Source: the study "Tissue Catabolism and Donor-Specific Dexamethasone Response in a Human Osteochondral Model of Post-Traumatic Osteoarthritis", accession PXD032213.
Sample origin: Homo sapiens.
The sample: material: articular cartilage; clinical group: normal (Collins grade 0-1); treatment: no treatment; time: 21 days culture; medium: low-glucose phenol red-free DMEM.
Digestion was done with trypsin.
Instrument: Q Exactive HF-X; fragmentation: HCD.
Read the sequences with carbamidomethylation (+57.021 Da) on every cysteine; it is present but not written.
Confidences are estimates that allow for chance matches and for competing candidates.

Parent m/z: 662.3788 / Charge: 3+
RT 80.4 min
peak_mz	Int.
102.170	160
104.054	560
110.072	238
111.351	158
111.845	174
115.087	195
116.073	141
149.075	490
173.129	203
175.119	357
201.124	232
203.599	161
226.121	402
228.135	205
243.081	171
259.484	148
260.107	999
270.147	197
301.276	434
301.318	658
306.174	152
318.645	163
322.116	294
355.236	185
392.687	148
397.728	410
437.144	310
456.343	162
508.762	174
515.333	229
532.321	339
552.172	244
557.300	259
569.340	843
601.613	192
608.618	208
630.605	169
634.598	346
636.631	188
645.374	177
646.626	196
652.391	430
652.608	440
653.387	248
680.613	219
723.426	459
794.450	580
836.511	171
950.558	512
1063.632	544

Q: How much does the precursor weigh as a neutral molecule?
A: 1984.115 Da, obtained as 3 × (m/z − 1.00728).

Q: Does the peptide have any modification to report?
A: None.

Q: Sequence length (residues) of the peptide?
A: 17 residues long.

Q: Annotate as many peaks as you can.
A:
175.119,y1
515.333,y4
652.391,y5
723.426,y6
836.511,y7
950.558,y8
1063.632,y9
532.321,y9++
794.450,b7
397.728,b7++
645.374,b6-H2O
104.054,imm M
110.072,imm H

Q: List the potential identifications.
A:
  HGLKNLMQLNLAHNILR [very likely, 90%]

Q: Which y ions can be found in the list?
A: y1, y4, y5, y6, y7, y8 and y9.

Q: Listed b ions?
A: b7.

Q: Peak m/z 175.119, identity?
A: m/z 175.119: y1, the last residue (R), charge 1+.

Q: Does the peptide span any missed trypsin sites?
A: missed=1; after K4.